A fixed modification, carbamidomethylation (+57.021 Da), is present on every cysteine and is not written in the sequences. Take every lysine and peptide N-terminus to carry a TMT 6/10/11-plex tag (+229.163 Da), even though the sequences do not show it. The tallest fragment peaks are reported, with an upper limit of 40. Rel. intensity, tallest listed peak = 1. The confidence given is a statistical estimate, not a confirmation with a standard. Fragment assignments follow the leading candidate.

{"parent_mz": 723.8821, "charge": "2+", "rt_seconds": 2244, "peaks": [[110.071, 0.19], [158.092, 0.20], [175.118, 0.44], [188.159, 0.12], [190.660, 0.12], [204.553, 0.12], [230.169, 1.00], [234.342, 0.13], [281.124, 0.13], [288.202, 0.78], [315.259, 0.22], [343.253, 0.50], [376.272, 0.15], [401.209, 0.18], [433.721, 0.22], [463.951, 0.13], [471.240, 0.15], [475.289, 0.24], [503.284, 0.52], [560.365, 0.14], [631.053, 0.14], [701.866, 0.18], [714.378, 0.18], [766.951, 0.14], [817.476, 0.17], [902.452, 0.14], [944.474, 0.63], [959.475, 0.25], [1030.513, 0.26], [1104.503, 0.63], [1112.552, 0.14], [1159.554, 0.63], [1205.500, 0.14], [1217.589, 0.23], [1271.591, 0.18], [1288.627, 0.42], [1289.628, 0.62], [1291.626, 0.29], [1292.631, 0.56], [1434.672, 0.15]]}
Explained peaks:
175.12: y1 +R
288.20: y2 +I
944.47: y9
1104.50: y10 +C
343.25: b1 +L
503.28: b2 +C
714.38: b4 +PN
902.45: b6 +ST
959.48: b7 +G
1030.51: b8 +A
1159.55: b9 +E
158.09: y1-NH3
315.26: a1
475.29: a2
230.17: cleaved tag
Assignment: LCPNSTGAEIR (99%)
PTMs: only the fixed ones
Molecular formula: C57[13C]4H104N17[15N]O20S
Theoretical neutral mass: 1445.7500 Da
Precursor mass error: -0.2 ppm
Explained intensity: 56%
Bonds covered: 8 of 10
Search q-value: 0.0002
Species: Felis catus
Neutral mass: 1445.750 Da
Order not fixed by the main ion series: P3-N4, S5-T6

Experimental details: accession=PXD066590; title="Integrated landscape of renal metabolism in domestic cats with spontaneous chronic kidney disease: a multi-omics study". organism=Felis catus. The sample: material: kidney cortex. The digest was prepared with trypsin. Acquired on Orbitrap Fusion Lumos.